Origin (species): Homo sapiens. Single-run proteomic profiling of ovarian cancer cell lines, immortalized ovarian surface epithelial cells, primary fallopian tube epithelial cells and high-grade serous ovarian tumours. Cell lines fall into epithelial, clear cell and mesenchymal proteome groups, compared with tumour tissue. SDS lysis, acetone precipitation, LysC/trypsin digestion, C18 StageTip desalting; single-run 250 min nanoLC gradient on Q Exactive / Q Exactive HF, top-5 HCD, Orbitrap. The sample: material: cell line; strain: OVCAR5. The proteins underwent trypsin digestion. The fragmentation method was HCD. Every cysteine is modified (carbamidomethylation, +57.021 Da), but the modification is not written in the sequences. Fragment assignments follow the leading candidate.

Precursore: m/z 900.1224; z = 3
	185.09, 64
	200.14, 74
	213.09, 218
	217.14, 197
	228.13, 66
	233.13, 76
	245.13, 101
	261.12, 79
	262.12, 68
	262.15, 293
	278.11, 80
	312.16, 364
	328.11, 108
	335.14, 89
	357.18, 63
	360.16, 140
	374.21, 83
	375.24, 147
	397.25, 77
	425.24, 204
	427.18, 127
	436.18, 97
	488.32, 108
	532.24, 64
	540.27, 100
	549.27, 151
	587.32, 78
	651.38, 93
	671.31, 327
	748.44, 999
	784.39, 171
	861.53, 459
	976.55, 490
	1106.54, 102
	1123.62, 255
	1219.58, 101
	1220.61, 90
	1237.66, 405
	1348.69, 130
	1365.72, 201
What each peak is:
y(2): 262.15
y(3): 375.24
y(4): 488.32
y(5): 651.38
y(6): 748.44
y(7): 861.53
y(8): 976.55
y(9): 1123.62
y(10): 1237.66
y(11): 1365.72
b(2): 245.13
b(3): 360.16
b(6): 671.31
b(7): 784.39
y(11)-17: 1348.69
a(2): 217.14
int. DP-28: 185.09
int. DP: 213.09
int. PY-28: 233.13
int. PY: 261.12
int. NF: 262.12
int. PDV: 312.16
int. DPD: 328.11
int. N(+0.98)IQ: 357.18
int. LPY: 374.21
int. PDVI: 425.24
int. DPDV: 427.18
Putative IDs: {"IMDPDVITGYN(+0.98)IQNFDLPYLISR": 0.75, "IMDPDVITGYNIQNFDLPYLISR as its M+1 isotope": 0.25}
Protein match: DNA polymerase delta catalytic subunit (POLD1, P28340)
Precursor neutral mass: 2697.345 Da